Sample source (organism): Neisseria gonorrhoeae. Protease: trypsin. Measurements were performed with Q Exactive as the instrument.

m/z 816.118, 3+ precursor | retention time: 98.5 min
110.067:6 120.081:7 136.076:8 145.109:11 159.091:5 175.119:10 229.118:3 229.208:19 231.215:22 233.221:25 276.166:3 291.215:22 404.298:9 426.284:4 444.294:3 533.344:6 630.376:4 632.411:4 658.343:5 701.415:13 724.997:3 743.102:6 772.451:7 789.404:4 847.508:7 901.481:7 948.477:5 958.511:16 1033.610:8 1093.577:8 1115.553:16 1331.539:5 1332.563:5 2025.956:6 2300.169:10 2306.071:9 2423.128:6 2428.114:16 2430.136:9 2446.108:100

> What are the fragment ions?
whole tag 145.11 | W immonium 159.09 | y1 291.22 | y2 404.30 | b3-H2O 426.28 | b3 444.29 | y3 533.34 | b4 630.38 | y4 632.41 | b5 701.42 | b6 772.45 | y6 847.51 | b7 901.48 | b8 958.51 | y8 1033.61 | y19-NH3++ 1093.58

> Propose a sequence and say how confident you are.
* (+144.10)-VVTWAAEGLENVSVSQVELK(+144.10) (prob. 0.99)